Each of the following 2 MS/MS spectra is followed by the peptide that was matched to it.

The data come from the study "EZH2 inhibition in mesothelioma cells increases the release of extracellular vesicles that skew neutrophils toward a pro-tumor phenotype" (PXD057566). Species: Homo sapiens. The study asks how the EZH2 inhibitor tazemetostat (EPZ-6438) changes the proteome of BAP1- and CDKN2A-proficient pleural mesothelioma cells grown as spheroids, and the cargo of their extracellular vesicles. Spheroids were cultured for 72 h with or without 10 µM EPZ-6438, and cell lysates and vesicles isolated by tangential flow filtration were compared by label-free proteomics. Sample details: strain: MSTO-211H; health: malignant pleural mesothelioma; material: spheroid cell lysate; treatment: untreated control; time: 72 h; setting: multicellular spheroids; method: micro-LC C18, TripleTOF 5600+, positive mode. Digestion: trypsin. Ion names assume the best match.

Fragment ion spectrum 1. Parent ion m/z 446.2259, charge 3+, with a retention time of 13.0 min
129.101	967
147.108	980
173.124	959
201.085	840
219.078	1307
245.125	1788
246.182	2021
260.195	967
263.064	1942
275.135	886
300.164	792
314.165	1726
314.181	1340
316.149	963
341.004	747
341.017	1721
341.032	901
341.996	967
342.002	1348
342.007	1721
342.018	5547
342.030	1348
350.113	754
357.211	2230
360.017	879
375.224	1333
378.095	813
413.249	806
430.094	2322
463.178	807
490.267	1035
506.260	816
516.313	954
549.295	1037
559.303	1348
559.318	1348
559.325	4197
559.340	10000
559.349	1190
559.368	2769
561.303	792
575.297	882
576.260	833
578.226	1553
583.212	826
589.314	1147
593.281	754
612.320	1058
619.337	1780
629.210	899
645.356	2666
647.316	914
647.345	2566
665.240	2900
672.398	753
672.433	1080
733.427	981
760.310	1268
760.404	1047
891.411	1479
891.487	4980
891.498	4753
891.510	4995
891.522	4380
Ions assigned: y2 +VK at 246.182, y3 +E at 375.224, y5 +IA at 559.349, y6 +I at 672.433, b3 +SLD at 316.149, b4 +M[Oxidation] at 463.178, b6 +DS at 665.240, b8 +II at 891.411, y1-H2O at 129.101, y3-H2O at 357.211, b7-H2O at 760.310
Proposed peptides:
#1 SLDM[Oxidation]DSIIAEVK	0.90
Intensity explained: 15%
Neutral mass: 1335.656 Da

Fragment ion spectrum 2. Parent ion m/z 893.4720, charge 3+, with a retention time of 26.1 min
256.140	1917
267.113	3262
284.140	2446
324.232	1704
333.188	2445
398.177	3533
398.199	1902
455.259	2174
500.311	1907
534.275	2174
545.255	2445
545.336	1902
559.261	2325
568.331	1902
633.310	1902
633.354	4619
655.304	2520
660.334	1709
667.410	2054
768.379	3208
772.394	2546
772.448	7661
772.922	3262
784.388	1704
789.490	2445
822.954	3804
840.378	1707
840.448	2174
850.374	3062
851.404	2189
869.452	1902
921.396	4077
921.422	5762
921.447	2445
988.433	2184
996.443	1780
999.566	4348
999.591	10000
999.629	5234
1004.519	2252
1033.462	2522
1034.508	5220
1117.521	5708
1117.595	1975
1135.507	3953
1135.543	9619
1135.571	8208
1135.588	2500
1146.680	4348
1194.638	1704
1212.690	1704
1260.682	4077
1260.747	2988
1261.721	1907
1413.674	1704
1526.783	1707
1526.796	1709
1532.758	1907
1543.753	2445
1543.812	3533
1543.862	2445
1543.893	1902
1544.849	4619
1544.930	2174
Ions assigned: y2 +WK at 333.188, y4 +LV at 545.336, y8 at 999.591, y8^2 at 500.311, y9 +F at 1146.680, y12 +PWN at 1543.862, y13^2 +T at 822.954, b2 +HE at 267.113, b5 +PIG at 534.275, b8 +VC[Carbamidomethyl]G at 850.374, b9 +A at 921.422, b10 +I at 1034.508, b11 +T at 1135.543, b14 +PWN at 1532.758, y6-NH3 at 772.448, y12-NH3 at 1526.796
Proposed peptides:
#1 HEPIGVC[Carbamidomethyl]GAITPWNFPLLMLVWK	0.90
Intensity explained: 34%
Neutral mass: 2677.394 Da